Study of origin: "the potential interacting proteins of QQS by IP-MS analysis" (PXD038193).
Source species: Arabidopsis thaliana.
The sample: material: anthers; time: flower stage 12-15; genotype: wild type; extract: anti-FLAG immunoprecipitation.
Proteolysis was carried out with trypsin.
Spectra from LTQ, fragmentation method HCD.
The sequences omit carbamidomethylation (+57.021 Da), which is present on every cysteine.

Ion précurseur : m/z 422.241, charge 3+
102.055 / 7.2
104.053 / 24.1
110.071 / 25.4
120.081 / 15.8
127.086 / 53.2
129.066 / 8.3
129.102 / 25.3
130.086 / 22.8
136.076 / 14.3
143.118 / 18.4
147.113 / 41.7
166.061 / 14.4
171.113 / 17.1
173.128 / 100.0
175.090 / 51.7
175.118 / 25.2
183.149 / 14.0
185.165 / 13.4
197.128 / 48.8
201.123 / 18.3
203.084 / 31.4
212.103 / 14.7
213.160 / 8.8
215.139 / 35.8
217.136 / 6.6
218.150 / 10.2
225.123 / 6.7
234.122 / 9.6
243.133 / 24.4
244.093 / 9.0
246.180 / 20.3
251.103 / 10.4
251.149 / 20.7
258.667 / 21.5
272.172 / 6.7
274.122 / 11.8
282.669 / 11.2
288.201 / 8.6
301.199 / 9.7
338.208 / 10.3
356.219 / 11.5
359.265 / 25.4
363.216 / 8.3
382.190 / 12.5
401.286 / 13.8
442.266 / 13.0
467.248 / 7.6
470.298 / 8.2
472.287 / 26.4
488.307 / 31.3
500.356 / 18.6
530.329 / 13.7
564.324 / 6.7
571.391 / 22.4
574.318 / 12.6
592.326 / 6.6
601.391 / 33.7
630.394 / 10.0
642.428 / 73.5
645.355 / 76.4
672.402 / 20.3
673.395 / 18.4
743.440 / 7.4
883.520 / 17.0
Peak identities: 147.113 y1 +K, 218.150 y2 +A, 574.318 y5 +DQL, 883.520 y8 +PIV, 442.266 y8 2+, 382.190 b3 +MIH, 592.326 b5 +PI, 129.102 y1-H2O, 130.086 y1-NH3, 201.123 y2-NH3, 217.136 a2, 104.053 imm. M, 110.071 imm. H
Best candidate: MIHPIVDQLAK
Posterior probability: 0.99
Modified residues: none
Chemical formula: C57H97N15O15S
Probable co-eluting peptide: AMAAVLLR (2+, m/z 422.76): 175.118 y1, 203.084 b2, 274.122 b3, 288.201 y2, 401.286 y3, 500.356 y4, 571.391 y5, 642.428 y6